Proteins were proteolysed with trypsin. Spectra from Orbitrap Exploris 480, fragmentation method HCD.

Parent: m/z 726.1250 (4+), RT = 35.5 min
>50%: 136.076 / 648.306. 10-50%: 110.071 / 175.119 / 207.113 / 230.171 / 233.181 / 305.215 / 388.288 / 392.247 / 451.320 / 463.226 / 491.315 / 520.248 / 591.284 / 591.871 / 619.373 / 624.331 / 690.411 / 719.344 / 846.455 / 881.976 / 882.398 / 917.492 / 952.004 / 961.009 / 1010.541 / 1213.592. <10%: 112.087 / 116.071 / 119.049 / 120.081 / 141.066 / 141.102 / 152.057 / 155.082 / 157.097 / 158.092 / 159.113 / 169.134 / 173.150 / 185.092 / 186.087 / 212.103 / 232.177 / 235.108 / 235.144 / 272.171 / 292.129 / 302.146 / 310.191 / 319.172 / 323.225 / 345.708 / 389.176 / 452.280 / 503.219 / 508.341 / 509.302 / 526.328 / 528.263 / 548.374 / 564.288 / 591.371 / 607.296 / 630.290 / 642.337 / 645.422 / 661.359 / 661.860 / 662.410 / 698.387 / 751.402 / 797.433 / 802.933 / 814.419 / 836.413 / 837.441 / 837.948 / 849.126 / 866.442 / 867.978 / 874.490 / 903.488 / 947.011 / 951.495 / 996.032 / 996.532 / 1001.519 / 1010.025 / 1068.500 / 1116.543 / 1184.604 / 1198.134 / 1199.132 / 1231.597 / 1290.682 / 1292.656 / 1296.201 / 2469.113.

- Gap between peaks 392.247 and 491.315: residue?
  The distance between the peaks is 99.068, which fits the residue mass of valine (V), 99.068.

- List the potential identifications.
  [TMTpro]-SVQAPSYGARPVSSAASVYAGAGGSGSR, probability 99%

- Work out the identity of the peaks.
  imm. R-NH3 at 112.087, imm. Y at 136.076, int PS-CO at 157.097, y_1-NH3 at 158.092, y_1 at 175.119, int PS at 185.092, int GAG at 186.087, int YA-CO at 207.113, int YA at 235.108, int YGA at 292.129, y_3-NH3 at 302.146, cleaved tag at 305.215, y_3 at 319.172, y_4-NH3 at 389.176, b_1 at 392.247, y_5 at 463.226, b_2 at 491.315, y_6-NH3 at 503.219, y_6 at 520.248, y_7 at 591.284, b_3 at 619.373, y_8-H2O at 630.290, y_8 at 648.306, b_10^2+ at 661.359, b_10^2+ isotope at 661.860, b_4 at 690.411, y_9 at 719.344, b_13^2+ at 802.933, b_14-NH3^2+ at 837.948, b_14^2+ at 846.455, b_6 at 874.490, b_15^2+ at 881.976, y_10 at 882.398, b_16^2+ at 917.492, b_17-H2O^2+ at 952.004, b_17^2+ at 961.009, b_18^2+ at 1010.541, y_12 at 1068.500

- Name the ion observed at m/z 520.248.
  The peak at m/z 520.248 is y_6: the last 6 residues (GGSGSR), charge 1+.

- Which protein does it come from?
  Keratin, type I cytoskeletal 18 (KRT18, P05783), residues 18 to 45.

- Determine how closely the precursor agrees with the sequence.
  Error in ppm: +0.3 (calculated m/z 726.1248).

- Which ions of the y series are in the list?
  y1, y3, y5, y6, y7, y8, y9, y10 and y12.